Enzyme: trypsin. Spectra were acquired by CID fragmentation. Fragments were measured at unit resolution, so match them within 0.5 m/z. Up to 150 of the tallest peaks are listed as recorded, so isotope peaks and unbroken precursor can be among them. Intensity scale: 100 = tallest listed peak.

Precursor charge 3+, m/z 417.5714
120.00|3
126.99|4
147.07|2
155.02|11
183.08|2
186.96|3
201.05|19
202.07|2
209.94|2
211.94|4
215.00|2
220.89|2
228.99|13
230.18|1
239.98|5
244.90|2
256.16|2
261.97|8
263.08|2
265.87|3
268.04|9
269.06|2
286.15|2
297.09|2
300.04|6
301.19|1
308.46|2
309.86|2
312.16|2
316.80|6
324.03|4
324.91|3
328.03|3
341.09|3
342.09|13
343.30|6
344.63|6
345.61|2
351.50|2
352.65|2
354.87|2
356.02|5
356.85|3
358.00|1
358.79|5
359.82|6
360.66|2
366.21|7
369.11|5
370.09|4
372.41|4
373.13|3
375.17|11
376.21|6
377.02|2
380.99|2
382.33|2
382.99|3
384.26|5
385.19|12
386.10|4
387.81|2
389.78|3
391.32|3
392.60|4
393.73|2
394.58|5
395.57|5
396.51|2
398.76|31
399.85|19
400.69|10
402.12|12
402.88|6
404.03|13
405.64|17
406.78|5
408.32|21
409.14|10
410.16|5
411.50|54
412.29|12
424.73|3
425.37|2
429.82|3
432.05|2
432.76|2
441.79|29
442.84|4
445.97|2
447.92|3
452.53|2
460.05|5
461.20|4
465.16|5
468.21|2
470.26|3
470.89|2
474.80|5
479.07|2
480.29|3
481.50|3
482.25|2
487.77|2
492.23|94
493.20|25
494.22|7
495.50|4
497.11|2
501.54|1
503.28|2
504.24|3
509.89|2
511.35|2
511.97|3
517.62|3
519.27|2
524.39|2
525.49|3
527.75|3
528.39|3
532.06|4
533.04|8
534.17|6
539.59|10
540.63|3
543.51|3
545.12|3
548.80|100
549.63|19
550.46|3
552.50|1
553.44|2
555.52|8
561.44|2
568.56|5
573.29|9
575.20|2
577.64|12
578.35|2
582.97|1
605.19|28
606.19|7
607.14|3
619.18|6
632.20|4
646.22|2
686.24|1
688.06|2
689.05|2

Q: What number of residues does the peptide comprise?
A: The peptide is 11 residues long.

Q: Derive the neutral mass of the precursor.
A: 1249.692 Da, obtained as 3 × (m/z − 1.00728).

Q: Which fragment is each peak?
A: y3+ 375.17 | y6++ 385.19 | y7++ 441.79 | y8++ 492.23 | y9++ 548.80 | y10+++ 398.76 | b2+ 155.02 | b3+ 268.04 | parent-H2O+++ 411.50

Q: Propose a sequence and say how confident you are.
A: GPLTLHWALSR (very strong, 98%)

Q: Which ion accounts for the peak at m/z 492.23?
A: mz=492.23; ion=y8++; description=the last 8 residues (TLHWALSR), charge 2+